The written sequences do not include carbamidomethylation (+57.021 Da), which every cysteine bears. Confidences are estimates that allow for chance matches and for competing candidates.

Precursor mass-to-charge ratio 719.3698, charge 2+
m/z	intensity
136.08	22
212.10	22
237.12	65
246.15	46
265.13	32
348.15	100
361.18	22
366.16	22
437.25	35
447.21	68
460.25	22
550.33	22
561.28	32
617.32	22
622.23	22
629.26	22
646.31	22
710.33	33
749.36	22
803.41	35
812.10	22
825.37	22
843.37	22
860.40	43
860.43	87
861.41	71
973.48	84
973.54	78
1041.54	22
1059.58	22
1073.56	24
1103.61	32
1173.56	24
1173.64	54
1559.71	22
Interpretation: TYTVLGNQTVDAR, confident, 99%
Modifications: none; Calculated mass: 1436.7260 Da; Share of listed intensity explained: 32%; Bond coverage: 7 of 12; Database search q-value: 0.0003; From protein: Trematode PH-like domain-containing protein (D915_001697, A0A4E0RIX4); Organism: Fasciola hepatica; Measured neutral mass: 1436.725 Da
Fragment ions:
| m/z | ion |
|---|---|
| 136.08 | Y immonium |
| 237.12 | a2+ |
| 246.15 | y2+ |
| 361.18 | y3+ |
| 366.16 | b3+ |
| 460.25 | y4+ |
| 803.41 | y7+ |
| 860.40 | b8-NH3+ |
| 860.43 | y8+ |
| 1173.64 | y11+ |

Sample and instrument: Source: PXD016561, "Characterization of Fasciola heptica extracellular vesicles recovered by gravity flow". Origin (species): Fasciola hepatica. Recorded for this sample: material: extracellular vesicles from excretory-secretory products; time: adult stage, 5 h culture; extract: gravity flow dialysis isolation. Digestion protease: trypsin.